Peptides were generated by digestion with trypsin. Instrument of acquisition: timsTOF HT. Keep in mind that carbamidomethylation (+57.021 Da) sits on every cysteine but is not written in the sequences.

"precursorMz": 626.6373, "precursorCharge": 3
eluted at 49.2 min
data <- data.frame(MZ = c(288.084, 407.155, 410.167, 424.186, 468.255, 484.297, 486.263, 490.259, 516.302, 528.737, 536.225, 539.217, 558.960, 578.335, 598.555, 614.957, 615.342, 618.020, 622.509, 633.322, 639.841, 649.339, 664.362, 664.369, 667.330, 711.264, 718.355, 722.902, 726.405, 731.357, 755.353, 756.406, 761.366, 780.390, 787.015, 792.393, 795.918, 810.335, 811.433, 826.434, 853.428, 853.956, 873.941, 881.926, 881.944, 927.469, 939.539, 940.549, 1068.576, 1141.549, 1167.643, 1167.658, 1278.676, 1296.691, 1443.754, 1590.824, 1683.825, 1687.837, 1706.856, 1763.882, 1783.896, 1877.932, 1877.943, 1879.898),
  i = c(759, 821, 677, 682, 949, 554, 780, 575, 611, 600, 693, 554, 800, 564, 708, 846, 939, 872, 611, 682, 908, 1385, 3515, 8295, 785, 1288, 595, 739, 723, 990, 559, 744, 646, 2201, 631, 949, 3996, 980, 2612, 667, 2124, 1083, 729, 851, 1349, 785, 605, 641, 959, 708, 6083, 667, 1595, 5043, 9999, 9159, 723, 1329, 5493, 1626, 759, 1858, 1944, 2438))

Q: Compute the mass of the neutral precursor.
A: By the relation M = (m/z − 1.00728) × 3, M is 1876.890 Da.

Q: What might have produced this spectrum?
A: N[+0.9840]GDFFEVEKFPTATFK (prob. 0.98)

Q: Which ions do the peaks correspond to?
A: 288.084 [b3] | 424.186 [int(FFE)] | 539.217 [int(DFFE)] | 639.841 [y11-H2O²⁺] | 664.369 [y6] | 711.264 [b6] | 795.918 [y13²⁺] | 810.335 [b7] | 811.433 [y7] | 853.428 [y14²⁺] | 881.944 [y15²⁺] | 939.539 [y8] | 940.549 [y8 13C] | 1068.576 [y9] | 1167.643 [y10] | 1278.676 [y11-H2O] | 1296.691 [y11] | 1443.754 [y12] | 1590.824 [y13] | 1687.837 [y14-H2O]

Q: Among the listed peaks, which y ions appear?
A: y6, y7, y8, y9, y10, y11, y12, y13, y14 and y15.

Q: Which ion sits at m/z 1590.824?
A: The m/z 1590.824 peak is y13, meaning the last 13 residues (FFEVEKFPTATFK), charge 1+.

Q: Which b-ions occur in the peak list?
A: b3, b6 and b7.